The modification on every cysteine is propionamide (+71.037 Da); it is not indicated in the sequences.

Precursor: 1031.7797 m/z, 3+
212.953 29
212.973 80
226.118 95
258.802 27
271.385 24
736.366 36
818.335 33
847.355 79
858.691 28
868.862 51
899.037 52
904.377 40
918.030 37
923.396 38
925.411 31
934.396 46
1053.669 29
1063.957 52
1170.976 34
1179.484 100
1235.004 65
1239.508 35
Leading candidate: (pyro)-QTLGPQQGCGGYLTGSDHSFASPDSDSNGR
ID confidence: probable
Monoisotopic mass: 3092.3166 Da
Precursor error: +0.2 ppm
Explained intensity: 67%
Bond coverage: 9 of 29
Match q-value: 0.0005
Measured neutral mass: 3092.317 Da
Residues whose order the peaks leave open: Q1-L3, G4-Q7, G8-C9, G10-Y12, G15-H18, S19-A21, P23-R30
Explained peaks: y23^2 1179.48, internal-PQ 226.12, y8 847.36, y24-17^2 1235.00, y21^2 1063.96, y17^2 868.86, y9 934.40, y27^3 923.40, b7 736.37, y12 1239.51, y23-17^2 1170.98, y16^2 818.34, y18^2 925.41

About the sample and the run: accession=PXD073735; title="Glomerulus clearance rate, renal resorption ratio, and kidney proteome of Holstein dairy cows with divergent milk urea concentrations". Source organism: Bos taurus. Sample details: strain: German Holstein; material: kidney cortex and medulla; medium: total mixed ration, 15% crude protein. enzyme=trypsin. Data acquired on Q Exactive HF.